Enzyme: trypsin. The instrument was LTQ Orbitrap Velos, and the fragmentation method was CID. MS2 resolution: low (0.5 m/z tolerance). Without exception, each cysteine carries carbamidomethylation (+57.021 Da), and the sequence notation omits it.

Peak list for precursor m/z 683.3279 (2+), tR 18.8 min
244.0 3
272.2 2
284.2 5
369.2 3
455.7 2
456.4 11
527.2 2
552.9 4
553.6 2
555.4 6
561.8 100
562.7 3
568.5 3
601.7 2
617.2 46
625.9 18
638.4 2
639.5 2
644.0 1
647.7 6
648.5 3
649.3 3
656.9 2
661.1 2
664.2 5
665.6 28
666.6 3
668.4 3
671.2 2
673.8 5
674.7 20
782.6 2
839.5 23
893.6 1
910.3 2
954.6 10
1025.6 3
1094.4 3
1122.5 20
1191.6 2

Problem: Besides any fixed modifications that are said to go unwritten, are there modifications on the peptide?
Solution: The answer is no.

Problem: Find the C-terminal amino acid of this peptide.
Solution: Arginine (R)

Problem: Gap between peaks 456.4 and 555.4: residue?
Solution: They sit 99.0 apart, and that matches valine (V) (residue mass 99.1).

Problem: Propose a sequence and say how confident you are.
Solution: {"DQPADGNLVSGHR": "confident, 99%"}

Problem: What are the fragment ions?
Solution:
561.8  y11++
617.2  y12-H2O++
839.5  y8
674.7  p-H2O++
1122.5  y11
625.9  y12++
456.4  y4
954.6  y9
555.4  y5
552.9  y11-H2O++
369.2  y3
244.0  b2
1025.6  y10
668.4  y6
527.2  b5
1191.6  b12